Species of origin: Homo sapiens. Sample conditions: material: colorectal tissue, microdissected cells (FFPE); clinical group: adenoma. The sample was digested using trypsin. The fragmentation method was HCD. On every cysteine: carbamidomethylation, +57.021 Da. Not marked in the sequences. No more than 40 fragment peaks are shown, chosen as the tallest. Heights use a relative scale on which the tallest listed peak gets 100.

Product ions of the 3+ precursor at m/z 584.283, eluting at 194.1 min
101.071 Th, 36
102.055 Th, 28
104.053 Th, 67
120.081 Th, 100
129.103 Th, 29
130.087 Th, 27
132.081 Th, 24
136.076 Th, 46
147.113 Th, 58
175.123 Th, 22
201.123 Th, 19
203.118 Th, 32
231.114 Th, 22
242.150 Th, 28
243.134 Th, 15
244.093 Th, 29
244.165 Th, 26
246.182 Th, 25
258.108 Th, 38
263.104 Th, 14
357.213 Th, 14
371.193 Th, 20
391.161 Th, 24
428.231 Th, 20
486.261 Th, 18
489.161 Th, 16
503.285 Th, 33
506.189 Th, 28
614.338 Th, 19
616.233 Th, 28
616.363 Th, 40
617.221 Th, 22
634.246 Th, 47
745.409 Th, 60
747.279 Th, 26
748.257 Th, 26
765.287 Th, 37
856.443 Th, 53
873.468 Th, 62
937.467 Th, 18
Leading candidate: QDFDQMLQEIQEVK (99%)
Backbone bonds with an ion: 11 of 13
Protein: Proton-coupled zinc antiporter SLC30A9, mitochondrial (SLC30A9, Q6PML9)
Taxon: Homo sapiens
Observed mass: 1749.827 Da
What each peak is: a(1) (101.071); E immonium (102.055); M immonium (104.053); F immonium (120.081); y(1)-H2O (129.103); y(1)-NH3 (130.087); y(1) (147.113); internal LQ (242.150); internal EI (243.134); b(2) (244.093); y(2) (246.182); internal QE (258.108); internal DF (263.104); y(3)-H2O (357.213); internal LQE (371.193); b(3) (391.161); y(7)-H2O^2 (428.231); y(4)-NH3 (486.261); b(4)-NH3 (489.161); y(4) (503.285); b(4) (506.189); b(5)-H2O (616.233); y(5) (616.363); b(5)-NH3 (617.221); b(5) (634.246); y(6) (745.409); b(6)-H2O (747.279); b(6)-NH3 (748.257); b(6) (765.287); y(7)-NH3 (856.443); y(7) (873.468)